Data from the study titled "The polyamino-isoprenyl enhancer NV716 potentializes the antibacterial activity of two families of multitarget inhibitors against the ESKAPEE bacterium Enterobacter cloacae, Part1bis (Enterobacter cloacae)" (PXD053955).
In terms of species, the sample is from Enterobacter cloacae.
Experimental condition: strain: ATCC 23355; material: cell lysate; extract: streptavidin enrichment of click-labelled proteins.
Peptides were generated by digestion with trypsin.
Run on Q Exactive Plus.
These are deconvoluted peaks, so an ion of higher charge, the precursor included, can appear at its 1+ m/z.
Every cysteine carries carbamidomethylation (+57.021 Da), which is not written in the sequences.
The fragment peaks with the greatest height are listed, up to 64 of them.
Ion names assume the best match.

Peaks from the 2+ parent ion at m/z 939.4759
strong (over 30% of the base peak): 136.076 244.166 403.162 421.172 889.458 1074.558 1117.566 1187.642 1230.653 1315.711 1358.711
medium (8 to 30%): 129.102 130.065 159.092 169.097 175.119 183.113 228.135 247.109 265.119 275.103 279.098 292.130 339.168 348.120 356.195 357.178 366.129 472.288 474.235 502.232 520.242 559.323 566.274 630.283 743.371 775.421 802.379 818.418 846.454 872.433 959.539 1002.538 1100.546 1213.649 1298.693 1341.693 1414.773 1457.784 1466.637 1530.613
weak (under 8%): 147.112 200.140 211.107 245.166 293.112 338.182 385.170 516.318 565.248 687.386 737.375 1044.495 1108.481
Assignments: y1-H2O 129.102, imm Y 136.076, y1 147.112, internal QV-CO 200.140, internal QV 228.135, y2 244.166, y2 iso1 245.166, a2 265.119, b2-H2O 275.103, internal YQ 292.130, b2 293.112, internal QVQ 356.195, internal QLD 357.178, b3-H2O 403.162, b3 421.172, y4 472.288, b4-H2O 502.232, b4 520.242, y5 559.323, b5-H2O 630.283, y6 687.386, b6-H2O 743.371, y7 818.418, y8-NH3 872.433, y8 889.458, y9 1002.538, y10-NH3 1100.546, y10 1117.566, y11 1230.653, y12-NH3 1341.693, y12 1358.711, y13 1457.784
Sequence: EYQVQLDIAMQSGK[Carbamyl]PK
ID confidence: 90%
Alternatives: -
PTMs: carbamylation on K14
Chemical formula: C81H132N22O27S
Calculated monoisotopic mass: 1876.9353 Da
Error: +1.0 ppm
Residues the ladder does not order: E1-Y2, G13-K14